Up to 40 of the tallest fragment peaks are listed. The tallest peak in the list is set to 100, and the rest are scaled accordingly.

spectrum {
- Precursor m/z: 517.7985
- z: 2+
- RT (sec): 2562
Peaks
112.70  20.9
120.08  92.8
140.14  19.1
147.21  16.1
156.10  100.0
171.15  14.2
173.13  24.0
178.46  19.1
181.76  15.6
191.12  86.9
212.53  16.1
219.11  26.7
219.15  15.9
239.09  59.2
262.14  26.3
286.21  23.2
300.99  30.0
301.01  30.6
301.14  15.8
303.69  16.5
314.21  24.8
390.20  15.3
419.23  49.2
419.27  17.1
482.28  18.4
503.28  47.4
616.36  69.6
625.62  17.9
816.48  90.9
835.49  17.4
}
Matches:
- AFK[Lactyl]LLQDK 0.90
Modified residues: lactylation on K3 | Calculated monoisotopic mass: 1033.5808 Da | Error: +1.6 ppm | Share of listed intensity explained: 55% | Bonds covered: 6 of 7 | Protein match: TEP1-F (LOC113203201, A0A6J1RXP8) | Observed mass: 1033.582 Da
Peak labels:
262.14	y2+
390.20	y3+
503.28	y4+
616.36	y5+
816.48	y6+
482.28	y7++
219.11	b2+
419.23	b3+
191.12	a2+
286.21	internal K[Lactyl]L-CO
314.21	internal K[Lactyl]L
120.08	Imm-F

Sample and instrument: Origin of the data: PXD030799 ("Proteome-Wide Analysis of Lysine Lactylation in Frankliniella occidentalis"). The biological material was derived from Frankliniella sp. BIOUG14947-G11. Sample conditions: material: whole insect; extract: anti-lactyllysine immunoaffinity enrichment. Cleavage enzyme: trypsin. Which instrument and fragmentation? Q Exactive HF and HCD.